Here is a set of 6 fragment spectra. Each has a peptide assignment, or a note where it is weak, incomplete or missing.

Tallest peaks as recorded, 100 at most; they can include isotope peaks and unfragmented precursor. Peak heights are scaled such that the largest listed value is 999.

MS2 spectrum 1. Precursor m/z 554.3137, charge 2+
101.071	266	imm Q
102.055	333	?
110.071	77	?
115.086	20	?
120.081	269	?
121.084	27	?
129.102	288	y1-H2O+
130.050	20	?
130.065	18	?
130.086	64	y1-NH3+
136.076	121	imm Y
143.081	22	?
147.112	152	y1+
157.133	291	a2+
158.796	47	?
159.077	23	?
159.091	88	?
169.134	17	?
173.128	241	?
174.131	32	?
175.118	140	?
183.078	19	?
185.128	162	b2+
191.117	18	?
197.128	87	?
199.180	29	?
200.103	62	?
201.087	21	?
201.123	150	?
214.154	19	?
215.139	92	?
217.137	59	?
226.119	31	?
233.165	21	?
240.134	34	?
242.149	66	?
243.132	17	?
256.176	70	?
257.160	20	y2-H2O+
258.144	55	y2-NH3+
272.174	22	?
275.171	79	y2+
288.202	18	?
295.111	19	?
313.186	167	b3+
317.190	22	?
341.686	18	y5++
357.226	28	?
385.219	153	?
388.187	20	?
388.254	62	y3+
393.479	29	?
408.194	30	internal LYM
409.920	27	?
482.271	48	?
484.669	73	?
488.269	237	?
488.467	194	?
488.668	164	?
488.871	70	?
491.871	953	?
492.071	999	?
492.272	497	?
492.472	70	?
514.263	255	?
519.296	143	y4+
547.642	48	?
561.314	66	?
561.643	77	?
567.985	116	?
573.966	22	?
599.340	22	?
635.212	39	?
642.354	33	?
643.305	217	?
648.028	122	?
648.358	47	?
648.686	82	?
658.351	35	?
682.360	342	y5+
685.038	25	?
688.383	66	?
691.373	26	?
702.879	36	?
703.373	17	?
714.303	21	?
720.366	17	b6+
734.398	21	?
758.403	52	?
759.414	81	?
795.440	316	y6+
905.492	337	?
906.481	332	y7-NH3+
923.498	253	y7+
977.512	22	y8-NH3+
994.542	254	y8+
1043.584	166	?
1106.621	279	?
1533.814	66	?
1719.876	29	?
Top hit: IAQLYMIQK - near certain
Intensity explained: 30%
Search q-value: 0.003
Measured neutral mass: 1106.613 Da

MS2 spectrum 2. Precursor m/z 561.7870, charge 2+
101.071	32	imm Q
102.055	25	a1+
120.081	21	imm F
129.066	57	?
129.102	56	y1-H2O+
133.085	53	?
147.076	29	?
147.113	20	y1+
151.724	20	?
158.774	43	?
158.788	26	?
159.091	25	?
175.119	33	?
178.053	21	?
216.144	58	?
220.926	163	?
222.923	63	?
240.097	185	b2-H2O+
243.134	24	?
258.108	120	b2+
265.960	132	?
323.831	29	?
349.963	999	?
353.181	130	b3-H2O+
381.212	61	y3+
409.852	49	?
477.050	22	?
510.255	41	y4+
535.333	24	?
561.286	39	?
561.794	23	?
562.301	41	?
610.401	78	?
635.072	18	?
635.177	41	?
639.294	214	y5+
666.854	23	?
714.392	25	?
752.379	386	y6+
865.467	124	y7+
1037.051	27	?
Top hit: EQILEEFSK - near certain
Intensity explained: 39%
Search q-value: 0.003
Measured neutral mass: 1121.559 Da

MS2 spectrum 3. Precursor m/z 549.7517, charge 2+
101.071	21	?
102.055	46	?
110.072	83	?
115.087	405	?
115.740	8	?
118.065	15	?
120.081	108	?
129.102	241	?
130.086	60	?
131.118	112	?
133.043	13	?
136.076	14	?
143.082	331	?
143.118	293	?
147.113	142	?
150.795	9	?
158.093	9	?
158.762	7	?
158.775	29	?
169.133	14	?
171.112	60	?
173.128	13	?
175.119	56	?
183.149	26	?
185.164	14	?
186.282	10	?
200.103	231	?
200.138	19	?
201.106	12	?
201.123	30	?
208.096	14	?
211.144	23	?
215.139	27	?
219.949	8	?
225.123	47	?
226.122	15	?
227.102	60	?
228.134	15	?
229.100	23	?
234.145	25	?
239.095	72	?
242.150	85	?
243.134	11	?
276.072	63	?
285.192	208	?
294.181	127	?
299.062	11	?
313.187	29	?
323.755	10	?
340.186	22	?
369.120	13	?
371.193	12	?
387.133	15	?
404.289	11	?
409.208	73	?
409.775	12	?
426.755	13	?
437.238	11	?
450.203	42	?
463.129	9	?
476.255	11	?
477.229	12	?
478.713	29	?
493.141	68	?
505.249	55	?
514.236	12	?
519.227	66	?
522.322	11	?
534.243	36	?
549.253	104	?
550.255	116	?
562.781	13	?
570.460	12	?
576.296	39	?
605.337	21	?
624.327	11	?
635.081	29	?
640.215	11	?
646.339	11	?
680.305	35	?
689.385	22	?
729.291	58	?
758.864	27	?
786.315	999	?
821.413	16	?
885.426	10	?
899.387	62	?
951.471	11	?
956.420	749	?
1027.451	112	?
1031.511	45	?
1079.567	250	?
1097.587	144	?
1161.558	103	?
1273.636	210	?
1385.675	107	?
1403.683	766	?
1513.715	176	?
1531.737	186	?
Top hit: no reliable match
Measured neutral mass: 1097.489 Da

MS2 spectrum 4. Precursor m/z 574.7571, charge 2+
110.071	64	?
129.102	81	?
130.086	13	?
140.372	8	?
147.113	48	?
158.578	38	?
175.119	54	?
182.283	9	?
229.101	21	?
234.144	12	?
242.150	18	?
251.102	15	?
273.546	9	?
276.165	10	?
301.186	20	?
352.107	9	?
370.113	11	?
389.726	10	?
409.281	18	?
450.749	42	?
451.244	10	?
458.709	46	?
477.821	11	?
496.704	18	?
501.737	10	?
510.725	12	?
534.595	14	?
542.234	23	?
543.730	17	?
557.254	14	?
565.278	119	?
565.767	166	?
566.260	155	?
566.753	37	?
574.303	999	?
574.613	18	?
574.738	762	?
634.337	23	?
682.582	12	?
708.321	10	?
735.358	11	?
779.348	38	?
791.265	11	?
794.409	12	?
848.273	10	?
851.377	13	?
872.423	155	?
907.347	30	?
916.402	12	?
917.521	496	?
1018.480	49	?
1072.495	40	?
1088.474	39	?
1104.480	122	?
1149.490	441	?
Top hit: no reliable match
Measured neutral mass: 1147.500 Da

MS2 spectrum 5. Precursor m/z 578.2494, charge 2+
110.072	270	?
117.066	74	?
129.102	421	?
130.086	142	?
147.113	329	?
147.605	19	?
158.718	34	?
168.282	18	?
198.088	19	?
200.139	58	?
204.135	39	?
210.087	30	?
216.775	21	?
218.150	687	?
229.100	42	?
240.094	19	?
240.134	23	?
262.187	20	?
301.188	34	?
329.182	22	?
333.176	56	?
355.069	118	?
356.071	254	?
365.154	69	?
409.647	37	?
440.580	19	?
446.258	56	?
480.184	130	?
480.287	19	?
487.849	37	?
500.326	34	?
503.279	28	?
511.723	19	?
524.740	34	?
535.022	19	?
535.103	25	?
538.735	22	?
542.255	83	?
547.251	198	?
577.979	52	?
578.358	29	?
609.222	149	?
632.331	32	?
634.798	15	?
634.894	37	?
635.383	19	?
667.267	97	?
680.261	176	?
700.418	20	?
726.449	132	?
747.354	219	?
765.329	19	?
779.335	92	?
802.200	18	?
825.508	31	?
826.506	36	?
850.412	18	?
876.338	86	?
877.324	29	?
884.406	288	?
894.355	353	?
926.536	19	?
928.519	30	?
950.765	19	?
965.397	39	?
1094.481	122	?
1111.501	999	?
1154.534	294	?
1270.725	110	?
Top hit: no reliable match
Measured neutral mass: 1154.484 Da

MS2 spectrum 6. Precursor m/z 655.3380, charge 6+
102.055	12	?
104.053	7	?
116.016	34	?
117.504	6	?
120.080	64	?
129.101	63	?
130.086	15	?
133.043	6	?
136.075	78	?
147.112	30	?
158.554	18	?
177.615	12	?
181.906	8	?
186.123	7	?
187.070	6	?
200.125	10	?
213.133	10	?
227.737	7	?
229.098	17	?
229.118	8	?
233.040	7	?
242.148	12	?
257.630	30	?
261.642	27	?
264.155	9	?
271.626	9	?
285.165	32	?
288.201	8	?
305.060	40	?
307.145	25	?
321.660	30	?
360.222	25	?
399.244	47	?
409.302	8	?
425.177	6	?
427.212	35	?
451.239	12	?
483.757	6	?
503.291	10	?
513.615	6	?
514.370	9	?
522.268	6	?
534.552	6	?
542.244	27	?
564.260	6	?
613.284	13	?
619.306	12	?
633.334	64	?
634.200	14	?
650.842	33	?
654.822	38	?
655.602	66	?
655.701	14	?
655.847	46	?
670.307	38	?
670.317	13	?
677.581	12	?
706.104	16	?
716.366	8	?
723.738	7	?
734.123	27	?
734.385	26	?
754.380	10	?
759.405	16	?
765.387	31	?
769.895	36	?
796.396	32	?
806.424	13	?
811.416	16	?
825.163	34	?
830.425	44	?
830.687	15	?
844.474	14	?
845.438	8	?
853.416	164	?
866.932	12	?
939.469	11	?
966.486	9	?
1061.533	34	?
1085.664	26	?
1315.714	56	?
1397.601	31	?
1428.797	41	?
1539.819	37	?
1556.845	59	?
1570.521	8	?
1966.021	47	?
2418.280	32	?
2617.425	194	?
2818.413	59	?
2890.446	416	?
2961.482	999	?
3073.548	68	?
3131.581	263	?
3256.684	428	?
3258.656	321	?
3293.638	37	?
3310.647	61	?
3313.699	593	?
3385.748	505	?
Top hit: not identified
Measured neutral mass: 3925.984 Da

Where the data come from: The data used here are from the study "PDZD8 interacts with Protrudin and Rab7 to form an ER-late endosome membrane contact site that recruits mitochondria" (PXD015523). Organism(s): Homo sapiens. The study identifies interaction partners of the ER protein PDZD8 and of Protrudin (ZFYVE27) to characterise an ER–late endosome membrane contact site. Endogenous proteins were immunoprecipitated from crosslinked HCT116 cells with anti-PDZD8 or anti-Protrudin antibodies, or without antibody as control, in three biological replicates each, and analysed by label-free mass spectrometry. Digestion enzyme: trypsin. Instrument: Q Exactive Plus. Charge deconvolution was applied to those fragments whose charge was readable.